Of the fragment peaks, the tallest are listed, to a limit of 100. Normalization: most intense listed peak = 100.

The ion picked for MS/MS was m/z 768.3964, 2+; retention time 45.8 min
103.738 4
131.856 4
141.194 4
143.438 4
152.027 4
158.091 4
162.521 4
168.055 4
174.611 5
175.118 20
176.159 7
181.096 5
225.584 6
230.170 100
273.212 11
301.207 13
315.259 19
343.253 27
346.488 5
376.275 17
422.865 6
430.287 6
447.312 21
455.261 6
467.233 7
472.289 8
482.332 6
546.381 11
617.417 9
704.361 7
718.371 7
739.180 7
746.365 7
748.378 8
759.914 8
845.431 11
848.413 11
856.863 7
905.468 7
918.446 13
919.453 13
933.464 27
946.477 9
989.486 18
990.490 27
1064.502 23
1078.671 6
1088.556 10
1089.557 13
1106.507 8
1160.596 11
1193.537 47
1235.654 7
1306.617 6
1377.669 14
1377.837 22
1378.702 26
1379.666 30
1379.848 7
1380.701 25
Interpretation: [TMT6plex]-ISC[Carbamidomethyl]TGGQMPTVR, near certain
Mods: a TMT 6/10/11-plex tag on the N-terminus and carbamidomethylation on C3 | Error: -1.1 ppm | Matched intensity: 42% | Backbone bonds with an ion: 8 of 11 | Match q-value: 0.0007 | Species: Felis catus | Observed mass: 1534.778 Da
Explained peaks: y1+ +R at 175.118; y4+ +PTV at 472.289; y8+ at 845.431; y9+ +T at 946.477; y10+ +C[Carbamidomethyl] at 1106.507; y11+ +S at 1193.537; b1+ +[TMT6plex]-I at 343.253; b2+ +S at 430.287; b5+ +C[Carbamidomethyl]TG at 748.378; b7+ +GQ at 933.464; b8+ +M at 1064.502; y1-NH3+ at 158.091; y4-NH3+ at 455.261; a1+ at 315.259; a7+ at 905.468; cleaved tag at 230.170

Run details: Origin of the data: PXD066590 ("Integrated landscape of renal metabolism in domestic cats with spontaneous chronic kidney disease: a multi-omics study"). The sample originates from Felis catus. Sample details: material: kidney cortex. Enzyme: trypsin. Measurements were performed with Orbitrap Fusion Lumos as the instrument.